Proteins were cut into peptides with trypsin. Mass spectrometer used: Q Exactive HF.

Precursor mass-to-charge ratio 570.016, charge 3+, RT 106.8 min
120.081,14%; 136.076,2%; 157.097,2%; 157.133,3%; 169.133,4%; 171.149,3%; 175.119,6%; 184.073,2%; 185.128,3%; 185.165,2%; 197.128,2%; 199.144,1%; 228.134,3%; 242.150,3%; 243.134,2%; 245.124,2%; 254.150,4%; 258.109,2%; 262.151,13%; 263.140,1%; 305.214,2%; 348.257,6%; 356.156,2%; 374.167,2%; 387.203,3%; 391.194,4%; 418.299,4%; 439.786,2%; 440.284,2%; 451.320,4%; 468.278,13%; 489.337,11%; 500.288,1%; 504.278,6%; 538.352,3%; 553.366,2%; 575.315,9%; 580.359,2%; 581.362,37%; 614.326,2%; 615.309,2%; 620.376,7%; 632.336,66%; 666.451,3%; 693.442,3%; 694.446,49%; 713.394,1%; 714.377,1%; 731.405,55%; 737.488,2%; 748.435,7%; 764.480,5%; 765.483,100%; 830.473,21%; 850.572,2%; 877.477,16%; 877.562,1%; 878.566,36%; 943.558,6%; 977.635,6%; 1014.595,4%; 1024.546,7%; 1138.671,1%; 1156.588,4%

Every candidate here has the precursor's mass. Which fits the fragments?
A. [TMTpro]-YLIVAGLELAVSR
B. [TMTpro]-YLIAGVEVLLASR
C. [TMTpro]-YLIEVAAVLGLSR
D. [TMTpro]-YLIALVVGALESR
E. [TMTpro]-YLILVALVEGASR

Pick D, [TMTpro]-YLIALVVGALESR.

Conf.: 99%
Peak assignments:
136.076  immonium Y
157.097  internal-VG
157.133  internal-IA-CO
171.149  internal-VV-CO
175.119  y1
185.128  internal-IA
199.144  internal-VV
228.134  internal-VGA
242.150  internal-GAL
243.134  internal-LE
245.124  y2-NH3
262.151  y2
305.214  whole tag
374.167  y3-NH3
391.194  y3
440.284  a1
468.278  b1
504.278  y4
553.366  a2
575.315  y5
581.362  b2
614.326  y6-H2O
615.309  y6-NH3
632.336  y6
666.451  a3
694.446  b3
713.394  y7-H2O
714.377  y7-NH3
731.405  y7
737.488  a4
765.483  b4
830.473  y8
850.572  a5
878.566  b5
943.558  y9
977.635  b6
1014.595  y10